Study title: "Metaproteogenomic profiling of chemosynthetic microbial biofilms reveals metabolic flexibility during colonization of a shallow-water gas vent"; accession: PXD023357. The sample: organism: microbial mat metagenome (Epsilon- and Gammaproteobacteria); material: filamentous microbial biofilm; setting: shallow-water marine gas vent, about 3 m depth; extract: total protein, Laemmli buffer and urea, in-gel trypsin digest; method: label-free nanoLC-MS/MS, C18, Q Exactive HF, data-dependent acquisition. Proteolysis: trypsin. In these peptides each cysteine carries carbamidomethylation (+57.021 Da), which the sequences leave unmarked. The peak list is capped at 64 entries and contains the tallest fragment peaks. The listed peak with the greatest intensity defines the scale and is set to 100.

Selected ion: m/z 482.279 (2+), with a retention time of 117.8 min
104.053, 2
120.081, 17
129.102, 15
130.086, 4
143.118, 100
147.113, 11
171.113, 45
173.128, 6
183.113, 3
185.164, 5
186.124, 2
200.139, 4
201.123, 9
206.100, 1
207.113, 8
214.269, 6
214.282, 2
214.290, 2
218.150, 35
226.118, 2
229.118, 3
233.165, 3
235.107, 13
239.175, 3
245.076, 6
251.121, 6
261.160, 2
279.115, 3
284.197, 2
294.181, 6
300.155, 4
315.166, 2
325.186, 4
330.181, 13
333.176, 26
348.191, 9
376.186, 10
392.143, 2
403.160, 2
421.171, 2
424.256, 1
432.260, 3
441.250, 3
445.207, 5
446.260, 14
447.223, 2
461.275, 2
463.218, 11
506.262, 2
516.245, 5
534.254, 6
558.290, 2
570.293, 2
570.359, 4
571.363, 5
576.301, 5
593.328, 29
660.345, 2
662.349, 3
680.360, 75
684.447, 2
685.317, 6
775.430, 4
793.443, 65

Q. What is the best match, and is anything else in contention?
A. AVISFIDAK (confidence 99%)

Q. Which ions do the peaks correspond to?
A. a2 = 143.118, y6 = 680.360, y7 = 793.443, b2 = 171.113, y2 = 218.150, y5 = 593.328, y3 = 333.176, immonium F = 120.081, y1-H2O = 129.102, y4 = 446.260, int SF = 235.107, int ISF-H2O = 330.181, y1 = 147.113, int SFID = 463.218, int FID = 376.186, y2-NH3 = 201.123, int ISF = 348.191, int SF-CO = 207.113, y5-NH3 = 576.301, y1-NH3 = 130.086, int IDA = 300.155, y2-H2O = 200.139, y7-H2O = 775.430, y6-H2O = 662.349, int FI-CO = 233.165, int ID = 229.118, y3-H2O = 315.166, int FI = 261.160, int FIDA = 447.223, b3 = 284.197, int ISFI = 461.275

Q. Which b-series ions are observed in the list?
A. b2 and b3.

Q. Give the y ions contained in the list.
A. y1, y2, y3, y4, y5, y6 and y7.